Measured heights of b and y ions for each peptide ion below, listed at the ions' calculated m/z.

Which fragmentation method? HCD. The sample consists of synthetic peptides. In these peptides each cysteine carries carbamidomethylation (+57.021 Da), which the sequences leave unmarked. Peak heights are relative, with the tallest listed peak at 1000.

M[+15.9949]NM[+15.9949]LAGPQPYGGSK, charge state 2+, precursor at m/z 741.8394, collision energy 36
147.113 <40> y1
234.145 <50> y2
262.086 <330> b2
291.166 <60> y3
348.188 <250> y4
409.121 <380> b3
511.251 <80> y5
522.205 <60> b4
593.242 <30> b5
608.304 <1000> y6
736.362 <20> y7
833.415 <180> y8
890.437 <460> y9
961.474 <340> y10
1074.558 <130> y11

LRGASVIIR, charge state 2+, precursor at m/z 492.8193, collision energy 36
175.119 <810> y1
270.192 <130> b2
288.203 <50> y2
327.214 <20> b3
401.287 <40> y3
436.277 <120> y8++
485.283 <80> b5
500.355 <50> y4
584.352 <560> b6
587.388 <150> y5
658.425 <120> y6
697.436 <680> b7
715.446 <1000> y7
810.520 <210> b8

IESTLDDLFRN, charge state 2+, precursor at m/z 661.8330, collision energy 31
133.061 <40> y1
243.134 <470> b2
289.162 <80> y2
330.166 <60> b3
431.214 <30> b4
436.230 <100> y3
549.314 <180> y4
664.341 <240> y5
779.368 <460> y6
892.452 <290> y7
993.500 <180> y8
1080.532 <1000> y9
1209.575 <220> y10